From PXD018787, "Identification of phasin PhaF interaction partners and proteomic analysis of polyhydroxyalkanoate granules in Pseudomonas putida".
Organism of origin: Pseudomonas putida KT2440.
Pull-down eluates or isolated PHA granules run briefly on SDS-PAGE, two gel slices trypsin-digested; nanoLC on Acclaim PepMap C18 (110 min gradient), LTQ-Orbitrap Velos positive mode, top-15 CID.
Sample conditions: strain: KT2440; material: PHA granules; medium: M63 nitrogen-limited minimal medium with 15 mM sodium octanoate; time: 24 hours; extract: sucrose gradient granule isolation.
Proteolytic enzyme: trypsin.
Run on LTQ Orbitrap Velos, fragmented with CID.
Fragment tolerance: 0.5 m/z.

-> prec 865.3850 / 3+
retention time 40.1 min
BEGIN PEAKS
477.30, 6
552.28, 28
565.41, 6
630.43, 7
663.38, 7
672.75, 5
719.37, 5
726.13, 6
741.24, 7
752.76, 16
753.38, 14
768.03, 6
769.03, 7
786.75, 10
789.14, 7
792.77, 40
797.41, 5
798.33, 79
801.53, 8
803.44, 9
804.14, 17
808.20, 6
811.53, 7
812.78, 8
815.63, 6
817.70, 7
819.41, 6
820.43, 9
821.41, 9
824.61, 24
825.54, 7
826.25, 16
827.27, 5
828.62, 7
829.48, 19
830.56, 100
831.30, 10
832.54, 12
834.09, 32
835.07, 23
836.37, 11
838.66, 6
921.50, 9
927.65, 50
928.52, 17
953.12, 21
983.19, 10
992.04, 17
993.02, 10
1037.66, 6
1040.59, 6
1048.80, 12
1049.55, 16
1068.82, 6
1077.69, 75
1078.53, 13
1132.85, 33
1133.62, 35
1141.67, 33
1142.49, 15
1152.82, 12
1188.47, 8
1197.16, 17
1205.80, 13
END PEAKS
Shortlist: {"ALQQGNEWYC(cam)SQAHLQQGPGHQG": 0.99}
PTMs: carbamidomethylation on C10
Formula: C110H160N36O36S
Monoisotopic mass: 2593.1517 Da
Mass error: -7.1 ppm
Share of listed intensity explained: 33%
Precursor neutral mass: 2593.133 Da
Order not fixed by the main ion series: A1-L2, S11-Q12, G18-G23
Interpreted peaks:
mz,ion
552.28,y6
808.20,y8
921.50,y9
565.41,y11(2+)
672.75,y13(2+)
752.76,y14(2+)
834.09,y15(2+)
927.65,y16(2+)
992.04,y17(2+)
1048.80,y18(2+)
1077.69,y19(2+)
1141.67,y20(2+)
1205.80,y21(2+)
804.14,y21(3+)
741.24,b7
769.03,b13(2+)
477.30,y5-H2O
663.38,y7-NH3